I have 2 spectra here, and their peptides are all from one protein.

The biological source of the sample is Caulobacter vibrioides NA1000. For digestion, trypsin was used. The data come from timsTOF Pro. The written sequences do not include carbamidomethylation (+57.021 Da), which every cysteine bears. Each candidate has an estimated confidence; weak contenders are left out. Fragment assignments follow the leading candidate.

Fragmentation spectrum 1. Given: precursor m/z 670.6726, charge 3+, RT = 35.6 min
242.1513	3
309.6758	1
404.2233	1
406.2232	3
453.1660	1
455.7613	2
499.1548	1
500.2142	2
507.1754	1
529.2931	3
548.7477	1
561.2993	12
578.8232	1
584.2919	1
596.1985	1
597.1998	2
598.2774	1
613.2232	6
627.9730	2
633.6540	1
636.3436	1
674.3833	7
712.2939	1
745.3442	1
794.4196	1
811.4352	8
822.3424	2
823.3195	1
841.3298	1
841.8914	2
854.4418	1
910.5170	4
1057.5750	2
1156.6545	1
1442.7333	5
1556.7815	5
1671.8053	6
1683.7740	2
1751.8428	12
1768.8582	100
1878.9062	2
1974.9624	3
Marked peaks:
- 561.30: y5
- 674.38: y6 +I
- 811.44: y7 +H
- 406.22: y7²⁺
- 910.52: y8 +V
- 455.76: y8²⁺
- 1057.58: y9 +F
- 529.29: y9²⁺
- 1156.65: y10 +V
- 578.82: y10²⁺
- 636.34: y11²⁺ +D
- 1442.73: y14 +GGG
- 1556.78: y15 +N
- 1671.81: y16 +D
- 1768.86: y17 +P
- 242.15: b2 +IQ
- 794.42: y7-NH3
- 1751.84: y17-NH3
- 1878.91: y18-H2O
Call: IQPDNGGGDVFVHISAVER
Estimated probability: 99%

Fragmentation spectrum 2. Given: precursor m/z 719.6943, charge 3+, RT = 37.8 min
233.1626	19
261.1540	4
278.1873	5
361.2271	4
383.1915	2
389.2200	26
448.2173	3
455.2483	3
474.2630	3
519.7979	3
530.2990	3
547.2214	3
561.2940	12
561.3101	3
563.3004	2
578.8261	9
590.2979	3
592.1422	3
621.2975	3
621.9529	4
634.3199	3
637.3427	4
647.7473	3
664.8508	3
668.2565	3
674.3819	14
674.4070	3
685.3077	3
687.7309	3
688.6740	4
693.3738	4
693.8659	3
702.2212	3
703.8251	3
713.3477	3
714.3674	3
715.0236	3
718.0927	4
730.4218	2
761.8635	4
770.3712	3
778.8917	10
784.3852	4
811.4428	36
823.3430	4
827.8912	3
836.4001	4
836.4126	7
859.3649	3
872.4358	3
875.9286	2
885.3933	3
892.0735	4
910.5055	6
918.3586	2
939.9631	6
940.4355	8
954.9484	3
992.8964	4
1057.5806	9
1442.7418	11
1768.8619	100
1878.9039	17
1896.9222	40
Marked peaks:
- 474.26: y4
- 561.29: y5 +S
- 674.38: y6 +I
- 811.44: y7 +H
- 910.51: y8 +V
- 1057.58: y9 +F
- 578.83: y10²⁺ +V
- 664.85: y12²⁺ +GD
- 693.37: y13²⁺ +G
- 1442.74: y14 +G
- 778.89: y15²⁺ +N
- 836.41: y16²⁺ +D
- 1768.86: y17 +P
- 1896.92: y18 +Q
- 389.22: b3 +FIQ
- 770.37: y15-NH3²⁺
- 827.89: y16-NH3²⁺
- 875.93: y17-H2O²⁺
- 1878.90: y18-H2O
- 939.96: y18-H2O²⁺
- 940.44: y18-NH3²⁺
- 233.16: a2
- 361.23: a3
Call: FIQPDNGGGDVFVHISAVER
Estimated probability: 99%

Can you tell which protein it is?
Cold shock protein (cspC, D9HP82).

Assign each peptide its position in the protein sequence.
FIQPDNGGGDVFVHISAVER (124-143), IQPDNGGGDVFVHISAVER (125-143).

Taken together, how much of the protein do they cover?
Coverage: 20 of 176 residues, 11%.